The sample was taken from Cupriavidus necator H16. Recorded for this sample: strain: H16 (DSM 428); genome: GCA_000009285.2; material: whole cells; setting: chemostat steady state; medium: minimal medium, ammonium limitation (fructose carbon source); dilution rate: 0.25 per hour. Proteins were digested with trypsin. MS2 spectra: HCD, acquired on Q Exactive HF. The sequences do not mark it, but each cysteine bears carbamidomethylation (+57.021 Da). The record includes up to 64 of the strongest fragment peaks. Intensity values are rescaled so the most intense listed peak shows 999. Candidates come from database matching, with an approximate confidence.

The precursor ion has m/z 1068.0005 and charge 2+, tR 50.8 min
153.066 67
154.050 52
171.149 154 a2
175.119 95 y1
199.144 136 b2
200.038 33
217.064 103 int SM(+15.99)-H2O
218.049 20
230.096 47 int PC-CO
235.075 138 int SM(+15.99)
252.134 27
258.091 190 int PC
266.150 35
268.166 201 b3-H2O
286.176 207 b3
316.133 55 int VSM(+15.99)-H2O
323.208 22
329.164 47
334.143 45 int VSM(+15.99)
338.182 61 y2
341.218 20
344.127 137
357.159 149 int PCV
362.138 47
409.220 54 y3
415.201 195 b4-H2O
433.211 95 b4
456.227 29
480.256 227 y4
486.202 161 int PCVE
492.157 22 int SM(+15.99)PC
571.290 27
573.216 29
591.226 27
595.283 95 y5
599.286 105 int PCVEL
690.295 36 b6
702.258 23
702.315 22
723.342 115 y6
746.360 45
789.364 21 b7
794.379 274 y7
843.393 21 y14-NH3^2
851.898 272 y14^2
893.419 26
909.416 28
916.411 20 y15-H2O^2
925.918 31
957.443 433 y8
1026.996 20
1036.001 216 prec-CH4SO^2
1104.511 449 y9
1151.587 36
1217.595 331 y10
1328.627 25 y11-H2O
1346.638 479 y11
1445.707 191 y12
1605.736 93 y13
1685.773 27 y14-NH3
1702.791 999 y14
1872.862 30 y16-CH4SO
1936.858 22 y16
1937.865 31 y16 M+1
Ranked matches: {"VVSM(+15.99)PCVELFYAQDAAYR": "very strong, 99%"}
Molecular formula: C95H143N23O29S2
Monoisotopic mass: 2133.9863 Da
Mass error: +0.0 ppm
Matched intensity: 89%
Protein: Transketolase, plasmid (cbbTP, P21726)
Protein positions: 585-602
Order taken from the database: none